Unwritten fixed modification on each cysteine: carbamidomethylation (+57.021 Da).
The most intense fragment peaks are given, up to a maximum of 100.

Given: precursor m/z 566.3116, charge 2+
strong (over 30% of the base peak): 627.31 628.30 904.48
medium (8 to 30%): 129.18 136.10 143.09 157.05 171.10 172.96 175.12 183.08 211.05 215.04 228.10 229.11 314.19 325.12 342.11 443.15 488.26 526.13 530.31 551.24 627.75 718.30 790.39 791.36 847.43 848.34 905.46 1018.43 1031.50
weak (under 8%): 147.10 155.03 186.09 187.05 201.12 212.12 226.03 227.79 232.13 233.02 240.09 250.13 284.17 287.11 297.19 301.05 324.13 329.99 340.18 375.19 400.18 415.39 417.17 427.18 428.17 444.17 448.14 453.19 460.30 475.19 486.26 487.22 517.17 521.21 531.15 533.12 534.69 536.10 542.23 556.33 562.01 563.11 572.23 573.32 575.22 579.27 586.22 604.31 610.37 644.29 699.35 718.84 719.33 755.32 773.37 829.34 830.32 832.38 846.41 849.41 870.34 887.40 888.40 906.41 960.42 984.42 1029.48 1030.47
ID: LNNYPLIER
P(correct): 0.99
Modifications: none; Molecular formula: C51H82N14O15; Calculated monoisotopic mass: 1130.6084 Da; Precursor error: +0.2 ppm; Cleavages seen: 7 of 8; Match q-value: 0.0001; Source protein: oligopeptidase A (Tery_4649, Q10VV5); Protein's organism: Trichodesmium erythraeum; Order taken from the database: I7-E8
Ion assignments: 136.10 is imm. Y, 157.05 is y1-H2O, 175.12 is y1, 211.05 is b2-NH3, 228.10 is b2, 287.11 is y2-NH3, 314.19 is a3, 324.13 is b3-H2O, 325.12 is b3-NH3, 342.11 is b3, 400.18 is y3-NH3, 417.17 is y3, 487.22 is b4-H2O, 488.26 is b4-NH3, 530.31 is y4, 531.15 is y4 isotope, 610.37 is y5-NH3, 627.31 is y5, 773.37 is y6-NH3, 790.39 is y6, 791.36 is y6 isotope, 887.40 is y7-NH3, 888.40 is y7-NH3 isotope, 904.48 is y7, 905.46 is y7 isotope, 1018.43 is y8

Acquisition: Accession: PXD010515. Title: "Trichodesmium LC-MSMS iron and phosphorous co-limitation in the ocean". Species sampled: Trichodesmium erythraeum IMS101. The sample: strain: IMS101. Enzyme: trypsin. The instrument used was Orbitrap Fusion. Fragment m/z values are accurate only to about 0.5.